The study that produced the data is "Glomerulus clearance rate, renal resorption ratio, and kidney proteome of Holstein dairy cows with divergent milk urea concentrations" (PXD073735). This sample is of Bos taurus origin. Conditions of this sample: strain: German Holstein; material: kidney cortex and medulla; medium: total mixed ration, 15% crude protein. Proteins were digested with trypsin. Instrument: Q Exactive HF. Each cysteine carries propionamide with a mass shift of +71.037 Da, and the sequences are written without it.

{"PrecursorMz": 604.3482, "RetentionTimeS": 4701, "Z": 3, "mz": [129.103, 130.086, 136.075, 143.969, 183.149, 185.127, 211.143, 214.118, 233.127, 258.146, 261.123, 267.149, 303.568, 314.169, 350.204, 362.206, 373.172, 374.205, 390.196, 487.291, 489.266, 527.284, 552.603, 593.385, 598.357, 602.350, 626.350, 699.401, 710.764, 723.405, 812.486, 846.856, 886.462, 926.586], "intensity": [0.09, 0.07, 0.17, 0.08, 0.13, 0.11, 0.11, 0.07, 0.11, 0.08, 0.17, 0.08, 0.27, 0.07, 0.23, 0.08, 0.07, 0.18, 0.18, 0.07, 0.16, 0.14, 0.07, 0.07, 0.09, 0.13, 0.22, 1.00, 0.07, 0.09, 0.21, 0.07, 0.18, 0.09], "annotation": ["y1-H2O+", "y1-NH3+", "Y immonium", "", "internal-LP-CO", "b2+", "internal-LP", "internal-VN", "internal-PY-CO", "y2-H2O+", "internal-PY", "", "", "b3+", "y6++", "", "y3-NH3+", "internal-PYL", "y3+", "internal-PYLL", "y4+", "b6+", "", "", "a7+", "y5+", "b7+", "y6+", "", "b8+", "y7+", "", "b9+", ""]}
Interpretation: IAEVGGVPYLLPLVNEK (very strong)
Mods: none
Molecular formula: C85H139N19O24
Precursor error: -0.7 ppm
Order taken from the database: I1-A2, V4-G6, N15-K17